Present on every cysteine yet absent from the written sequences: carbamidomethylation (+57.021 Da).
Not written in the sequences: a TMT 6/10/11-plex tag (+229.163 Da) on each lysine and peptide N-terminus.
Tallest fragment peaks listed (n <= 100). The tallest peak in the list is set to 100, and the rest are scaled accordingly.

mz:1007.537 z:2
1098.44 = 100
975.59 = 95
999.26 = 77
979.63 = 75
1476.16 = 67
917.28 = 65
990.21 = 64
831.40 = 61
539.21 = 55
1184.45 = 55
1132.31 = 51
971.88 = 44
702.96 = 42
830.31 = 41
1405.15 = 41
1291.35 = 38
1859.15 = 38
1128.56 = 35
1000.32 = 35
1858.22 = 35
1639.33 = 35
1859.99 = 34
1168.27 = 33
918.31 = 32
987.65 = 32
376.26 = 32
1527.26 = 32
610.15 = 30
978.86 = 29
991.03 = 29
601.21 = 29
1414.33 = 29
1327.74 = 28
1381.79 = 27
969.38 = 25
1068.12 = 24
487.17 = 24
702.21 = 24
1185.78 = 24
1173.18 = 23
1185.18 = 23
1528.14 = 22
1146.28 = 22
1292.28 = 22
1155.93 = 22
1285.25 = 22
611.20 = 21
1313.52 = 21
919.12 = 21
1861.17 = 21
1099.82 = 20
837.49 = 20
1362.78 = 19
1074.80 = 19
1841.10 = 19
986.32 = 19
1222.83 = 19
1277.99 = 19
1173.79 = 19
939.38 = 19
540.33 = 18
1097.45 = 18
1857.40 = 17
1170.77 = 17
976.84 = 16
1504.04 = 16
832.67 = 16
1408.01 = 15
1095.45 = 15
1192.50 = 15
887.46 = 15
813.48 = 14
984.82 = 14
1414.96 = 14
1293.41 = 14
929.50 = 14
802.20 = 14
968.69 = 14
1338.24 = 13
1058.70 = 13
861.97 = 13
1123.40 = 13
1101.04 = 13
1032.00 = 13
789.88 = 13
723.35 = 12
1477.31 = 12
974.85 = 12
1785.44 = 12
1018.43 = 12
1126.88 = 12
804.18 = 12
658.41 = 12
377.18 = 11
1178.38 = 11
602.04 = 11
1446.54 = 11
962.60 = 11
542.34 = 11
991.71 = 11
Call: QENTQSPYNLAYK [0.99]
Modifications: only the fixed ones; Formula: C84[13C]8H142N20[15N]2O28; Intensity explained: 24%; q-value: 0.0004; Protein's organism: Mus musculus; Precursor neutral mass: 2013.059 Da; Residues the ladder does not order: Q1-E2, P7-Y8
Ion assignments: 376.26: y1; 539.21: y2; 610.15: y3; 723.35: y4; 837.49: y5; 1097.45: y7; 1184.45: y8; 487.17: b2; 601.21: b3; 702.21: b4; 830.31: b5; 917.28: b6; 1291.35: b9; 802.20: a5; 999.26: parent-NH3++; 377.18: y1 isotope; 540.33: y2 isotope; 602.04: b3 isotope; 918.31: b6 isotope; 1292.28: b9 isotope

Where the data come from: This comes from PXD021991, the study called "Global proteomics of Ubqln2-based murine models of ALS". Species listed for the study: Homo sapiens and Mus musculus. Sample details: material: hippocampus; tmt channels: Ubqln2 knockout and wild type littermates mixed; method: TMT10-plex SPS-MS3, Orbitrap Fusion; fraction: 5. Protease: trypsin. The experiment used CID for fragmentation. Low-resolution MS/MS; allow 0.5 m/z on fragment masses.